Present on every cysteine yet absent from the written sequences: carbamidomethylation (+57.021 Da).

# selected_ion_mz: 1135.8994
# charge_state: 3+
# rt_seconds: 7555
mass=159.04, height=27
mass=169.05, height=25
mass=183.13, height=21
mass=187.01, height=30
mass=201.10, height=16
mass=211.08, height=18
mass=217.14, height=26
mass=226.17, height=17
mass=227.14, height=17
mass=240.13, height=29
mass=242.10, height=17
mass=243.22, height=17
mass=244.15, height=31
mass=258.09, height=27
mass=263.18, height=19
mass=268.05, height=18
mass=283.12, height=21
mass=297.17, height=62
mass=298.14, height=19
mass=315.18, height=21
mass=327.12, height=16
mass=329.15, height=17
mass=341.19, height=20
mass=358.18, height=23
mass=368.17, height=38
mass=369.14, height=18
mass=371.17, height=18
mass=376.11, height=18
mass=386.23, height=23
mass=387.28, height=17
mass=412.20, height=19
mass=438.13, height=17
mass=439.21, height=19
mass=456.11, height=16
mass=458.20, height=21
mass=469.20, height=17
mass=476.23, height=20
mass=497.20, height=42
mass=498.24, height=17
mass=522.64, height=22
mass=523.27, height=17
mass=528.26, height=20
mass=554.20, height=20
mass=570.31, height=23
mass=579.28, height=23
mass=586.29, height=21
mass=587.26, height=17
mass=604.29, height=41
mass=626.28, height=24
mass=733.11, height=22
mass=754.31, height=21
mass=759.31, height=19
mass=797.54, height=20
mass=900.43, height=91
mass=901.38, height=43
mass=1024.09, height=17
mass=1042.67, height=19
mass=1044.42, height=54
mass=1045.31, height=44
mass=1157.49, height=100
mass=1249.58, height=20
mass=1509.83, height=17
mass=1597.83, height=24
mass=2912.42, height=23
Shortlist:
1. VSVGDKTQTGALIMIFDSADGAADAAPAQAEEKK - 60%
Neutral mass: 3404.676 Da
Explained peaks: a2 = 159.04 | b2-H2O = 169.05 | b2 = 187.01 | a3 or y2-NH3 = 258.09 | b3-H2O = 268.05 | a4 = 315.18 | y3-H2O = 386.23 | b5 = 458.20 | b11^2+ = 522.64 | b12-H2O^2+ or y11-H2O^2+ = 570.31 | b12^2+ or y11^2+ = 579.28 | b6 = 586.29 | y5 = 604.29 | y8 = 900.43 | y8 isotope = 901.38 | y10 = 1042.67 | b11 = 1044.42 | b11 isotope = 1045.31 | y11 or b12 = 1157.49

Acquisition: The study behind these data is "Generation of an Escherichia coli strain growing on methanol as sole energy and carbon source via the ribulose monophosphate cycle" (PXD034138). Organism of origin: Escherichia coli. Sample conditions: material: cells. The proteins were cleaved with trypsin. Spectra from Orbitrap Fusion Lumos. Expect fragment mass errors of up to 0.5 m/z.